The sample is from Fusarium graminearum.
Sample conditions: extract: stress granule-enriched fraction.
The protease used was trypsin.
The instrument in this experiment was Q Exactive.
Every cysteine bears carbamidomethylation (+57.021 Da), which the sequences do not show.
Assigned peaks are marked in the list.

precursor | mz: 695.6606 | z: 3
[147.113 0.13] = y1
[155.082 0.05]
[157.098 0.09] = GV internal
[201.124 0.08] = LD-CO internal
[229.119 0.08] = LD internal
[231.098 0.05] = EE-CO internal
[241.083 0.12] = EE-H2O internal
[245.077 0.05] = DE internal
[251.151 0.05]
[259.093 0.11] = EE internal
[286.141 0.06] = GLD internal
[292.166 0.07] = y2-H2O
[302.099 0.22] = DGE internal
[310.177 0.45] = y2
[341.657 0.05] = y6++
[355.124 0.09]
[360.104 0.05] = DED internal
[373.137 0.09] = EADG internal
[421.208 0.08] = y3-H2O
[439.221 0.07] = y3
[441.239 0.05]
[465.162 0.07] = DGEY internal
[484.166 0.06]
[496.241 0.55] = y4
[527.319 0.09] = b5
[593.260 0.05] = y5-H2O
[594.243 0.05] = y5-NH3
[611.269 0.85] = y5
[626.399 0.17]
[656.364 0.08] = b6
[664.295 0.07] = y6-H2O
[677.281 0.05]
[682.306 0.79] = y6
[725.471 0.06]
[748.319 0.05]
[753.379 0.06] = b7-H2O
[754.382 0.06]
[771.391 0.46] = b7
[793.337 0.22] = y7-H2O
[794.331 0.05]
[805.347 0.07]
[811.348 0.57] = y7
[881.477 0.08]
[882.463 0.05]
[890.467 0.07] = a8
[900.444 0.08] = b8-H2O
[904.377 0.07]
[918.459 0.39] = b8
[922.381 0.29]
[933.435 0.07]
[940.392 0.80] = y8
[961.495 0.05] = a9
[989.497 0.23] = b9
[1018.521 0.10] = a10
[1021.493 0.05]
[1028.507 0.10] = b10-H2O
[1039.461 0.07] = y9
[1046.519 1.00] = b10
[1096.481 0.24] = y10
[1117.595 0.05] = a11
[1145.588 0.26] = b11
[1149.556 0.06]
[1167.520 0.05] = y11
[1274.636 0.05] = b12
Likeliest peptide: KLGLDEDFAGVEEADGEYK - 99%
Chemical formula: C91H137N21O35; Calculated monoisotopic mass: 2083.9586 Da; Share of listed intensity explained: 87%; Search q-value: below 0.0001; Protein: Large ribosomal subunit protein uL18 C-terminal eukaryotes domain-containing protein (FUG_LOCUS178998, A0A2H3GVD0); Position in protein: 111-129; Species: Gibberella zeae